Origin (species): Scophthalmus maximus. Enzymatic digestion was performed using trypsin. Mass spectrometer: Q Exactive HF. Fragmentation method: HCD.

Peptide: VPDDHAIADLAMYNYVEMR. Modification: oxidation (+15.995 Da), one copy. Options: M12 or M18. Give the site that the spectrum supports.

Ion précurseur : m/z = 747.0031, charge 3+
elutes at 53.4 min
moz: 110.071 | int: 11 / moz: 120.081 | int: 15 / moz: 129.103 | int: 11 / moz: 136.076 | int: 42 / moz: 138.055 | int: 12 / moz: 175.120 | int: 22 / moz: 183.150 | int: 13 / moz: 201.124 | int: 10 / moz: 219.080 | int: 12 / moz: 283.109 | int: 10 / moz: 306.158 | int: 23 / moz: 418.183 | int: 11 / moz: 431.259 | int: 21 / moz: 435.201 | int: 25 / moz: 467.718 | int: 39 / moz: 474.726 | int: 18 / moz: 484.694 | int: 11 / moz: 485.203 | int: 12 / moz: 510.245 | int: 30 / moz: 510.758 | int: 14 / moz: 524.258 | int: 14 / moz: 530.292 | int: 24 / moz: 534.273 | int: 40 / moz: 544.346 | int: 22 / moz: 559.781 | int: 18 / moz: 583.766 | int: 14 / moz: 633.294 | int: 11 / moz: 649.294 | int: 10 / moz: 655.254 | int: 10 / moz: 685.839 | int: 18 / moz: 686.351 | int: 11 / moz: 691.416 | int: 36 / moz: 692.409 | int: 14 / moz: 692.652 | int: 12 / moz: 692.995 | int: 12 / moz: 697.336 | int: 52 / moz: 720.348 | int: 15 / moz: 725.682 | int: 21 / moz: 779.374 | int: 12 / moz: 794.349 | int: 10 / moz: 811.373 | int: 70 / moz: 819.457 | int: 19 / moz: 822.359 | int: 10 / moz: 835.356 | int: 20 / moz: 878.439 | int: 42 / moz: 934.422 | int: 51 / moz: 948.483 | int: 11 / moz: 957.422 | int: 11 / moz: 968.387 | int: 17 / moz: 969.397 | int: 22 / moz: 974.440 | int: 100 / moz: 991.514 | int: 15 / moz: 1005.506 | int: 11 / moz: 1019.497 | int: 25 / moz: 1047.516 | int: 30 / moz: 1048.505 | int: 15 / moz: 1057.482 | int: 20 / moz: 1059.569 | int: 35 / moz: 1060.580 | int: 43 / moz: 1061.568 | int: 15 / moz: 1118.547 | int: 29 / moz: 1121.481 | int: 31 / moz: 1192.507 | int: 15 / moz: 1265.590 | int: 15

M12 fits y5 at 697.336, y6 at 811.373 and y7 at 974.440; the alternative, M18, fails to. Answer: M12 (VPDDHAIADLAM[Oxidation]YNYVEMR).

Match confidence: 90%
Ions assigned: 974.440 (y7) | 811.373 (y6) | 697.336 (y5) | 934.422 (b9) | 136.076 (imm. Y) | 534.273 (y4) | 467.718 (b9²⁺) | 1121.481 (y8) | 1047.516 (b10) | 1118.547 (b11) | 435.201 (y3) | 306.158 (y2) | 175.120 (y1) | 725.682 (precursor-CH4SO³⁺) | 1057.482 (y8-CH4SO) | 559.781 (b11²⁺) | 1192.507 (y9) | 1265.590 (b12) | 524.258 (b10²⁺) | 219.080 (int AM[Oxidation]) | 633.294 (b12²⁺) | 110.071 (imm. H) | 418.183 (y3-NH3) | 957.422 (y7-NH3) | 794.349 (y6-NH3) | 649.294 (int PDDHAI)